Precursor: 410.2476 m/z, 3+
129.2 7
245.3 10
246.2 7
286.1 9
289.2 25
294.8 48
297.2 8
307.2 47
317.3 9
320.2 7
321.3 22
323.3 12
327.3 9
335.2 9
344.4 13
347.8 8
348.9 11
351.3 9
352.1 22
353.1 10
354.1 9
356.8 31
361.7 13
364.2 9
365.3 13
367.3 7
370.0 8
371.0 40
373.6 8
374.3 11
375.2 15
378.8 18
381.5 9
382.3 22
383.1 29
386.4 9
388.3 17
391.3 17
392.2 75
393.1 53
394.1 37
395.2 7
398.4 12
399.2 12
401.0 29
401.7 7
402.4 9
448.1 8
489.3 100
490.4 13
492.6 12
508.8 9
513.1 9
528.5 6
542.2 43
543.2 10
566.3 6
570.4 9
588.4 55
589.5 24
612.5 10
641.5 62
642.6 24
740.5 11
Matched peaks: 317.3: y3 | 388.3: y4 | 489.3: y5 | 245.3: y5(2+) | 588.4: y6 | 294.8: y6(2+) | 344.4: y7(2+) | 401.7: y8(2+) | 641.5: b7 | 321.3: b7(2+) | 740.5: b8 | 371.0: b8(2+) | 399.2: a5 | 542.2: b6 or b12(2+) | 490.4: y5+i | 589.5: y6+i | 642.6: b7+i
Best candidate: KAGLGDVVTAAVK, probability 0.99
Monoisotopic mass: 1227.7187 Da; Mass error: +1.9 ppm; Explained intensity: 41%; Bonds covered: 6 of 12; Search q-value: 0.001; Precursor neutral mass: 1227.721 Da; Order not fixed by the main ion series: K1-G5, A11-K13

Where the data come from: Organism of origin: Granulicella sp. The sample: strain: 5B5; genome: CP046444; material: cells (cytosolic protein extract); time: day 4 of growth; medium: PSYL5 medium. Enzyme: trypsin. The measurements used LTQ Orbitrap Velos as the mass spectrometer and CID for fragmentation. Fragments were measured at unit resolution, so match them within 0.5 m/z.